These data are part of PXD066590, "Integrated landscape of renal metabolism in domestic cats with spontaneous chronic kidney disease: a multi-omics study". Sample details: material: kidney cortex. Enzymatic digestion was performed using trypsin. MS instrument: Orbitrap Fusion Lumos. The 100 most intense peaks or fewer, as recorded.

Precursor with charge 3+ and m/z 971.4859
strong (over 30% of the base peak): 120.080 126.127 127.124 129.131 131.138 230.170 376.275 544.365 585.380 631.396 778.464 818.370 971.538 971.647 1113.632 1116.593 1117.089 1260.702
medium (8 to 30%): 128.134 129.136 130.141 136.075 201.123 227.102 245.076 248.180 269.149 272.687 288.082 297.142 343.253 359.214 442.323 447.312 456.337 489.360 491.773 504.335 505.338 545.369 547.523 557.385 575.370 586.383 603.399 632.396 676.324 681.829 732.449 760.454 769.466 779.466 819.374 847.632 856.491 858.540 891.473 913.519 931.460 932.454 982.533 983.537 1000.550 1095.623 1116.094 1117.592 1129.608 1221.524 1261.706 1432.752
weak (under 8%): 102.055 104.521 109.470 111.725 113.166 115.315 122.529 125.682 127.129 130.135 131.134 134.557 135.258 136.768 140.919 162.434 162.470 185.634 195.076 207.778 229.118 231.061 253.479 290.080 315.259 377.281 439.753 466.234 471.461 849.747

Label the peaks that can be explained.
- y1, 376.275
- y2, 447.312
- y3, 544.365
- y3++, 272.687
- y4, 631.396
- y5, 778.464
- b1, 343.253
- b2, 456.337
- b3, 585.380
- b5, 769.466
- b6, 856.491
- b7, 913.519
- b8, 1000.550
- b9, 1113.632
- b10, 1260.702
- b12, 1432.752
- y5-H2O, 760.454
- y13-NH3++, 818.370
- b8-H2O, 982.533
- b9-H2O, 1095.623
- a1, 315.259
- a3, 557.385
- int SL, 201.123
- int EP, 227.102
- int DL, 229.118
- int DD, 231.061
- int DE, 245.076
- int GDD, 288.082
- E immonium, 102.055
- F immonium, 120.080
- cleaved tag, 230.170
- reporter, 126.127
- reporter, 127.124
- reporter, 127.129
- reporter, 128.134
- reporter, 129.131
- reporter, 129.136
- reporter, 130.135
- reporter, 130.141
- reporter, 131.134
- reporter, 131.138
- y1 isotope, 377.281
- y3 isotope, 545.369
- b3 isotope, 586.383
- y4 isotope, 632.396
- y5 isotope, 779.466
- b8-H2O isotope, 983.537
- b10 isotope, 1261.706

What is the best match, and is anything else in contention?
- (tmt)-LLEPSSGSLFGDDEDDDLFSPAK(tmt) 99%